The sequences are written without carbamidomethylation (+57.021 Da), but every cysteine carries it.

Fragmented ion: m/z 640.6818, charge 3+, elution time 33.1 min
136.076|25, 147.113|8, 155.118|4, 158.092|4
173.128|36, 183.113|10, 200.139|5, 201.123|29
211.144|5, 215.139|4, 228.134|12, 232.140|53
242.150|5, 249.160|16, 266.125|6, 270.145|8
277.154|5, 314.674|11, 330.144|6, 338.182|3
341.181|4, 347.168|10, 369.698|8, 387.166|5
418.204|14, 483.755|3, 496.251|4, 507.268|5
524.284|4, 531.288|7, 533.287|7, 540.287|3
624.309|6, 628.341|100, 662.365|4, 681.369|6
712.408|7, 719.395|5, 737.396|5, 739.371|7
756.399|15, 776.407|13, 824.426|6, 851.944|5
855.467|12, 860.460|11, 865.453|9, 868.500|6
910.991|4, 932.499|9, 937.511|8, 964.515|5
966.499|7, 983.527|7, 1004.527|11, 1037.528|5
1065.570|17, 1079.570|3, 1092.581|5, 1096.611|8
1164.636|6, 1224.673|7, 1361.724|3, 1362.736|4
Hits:
  VTSASIHQLQVQPLADGR	0.99
Modified residues: none
Precursor error: +0.6 ppm
Cleavages seen: 13 of 17
Observed mass: 1919.024 Da
Peak identities:
mz,ion
158.092,y(1)-17
173.128,a(2)
183.113,b(2)-18
200.139,QV-28 internal
201.123,b(2)
211.144,PL internal
228.134,QV internal
232.140,y(2)
242.150,QL internal
266.125,HQ internal
270.145,b(3)-18
314.674,y(6)^2
330.144,y(3)-17
338.182,SIH internal
341.181,b(4)-18
347.168,y(3)
369.698,y(7)-18^2
418.204,y(4)
483.755,y(9)-17^2
507.268,HQLQ internal
524.284,b(10)-18^2
531.288,y(5)
533.287,b(10)^2
628.341,y(6)
681.369,y(12)^2
739.371,y(7)-17
756.399,y(7)
824.426,b(8)
851.944,y(16)-17^2
855.467,y(8)
860.460,y(16)^2
910.991,y(17)^2
937.511,b(9)
966.499,y(9)-17
983.527,y(9)
1065.570,b(10)
1096.611,y(10)
1164.636,b(11)
1224.673,y(11)
1361.724,y(12)
1362.736,y(12) M+1

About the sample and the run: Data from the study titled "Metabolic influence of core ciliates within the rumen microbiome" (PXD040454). Sample origin: Capra hircus. Conditions of this sample: material: rumen fluid. Proteins were proteolysed with trypsin. Data acquired on Q Exactive HF.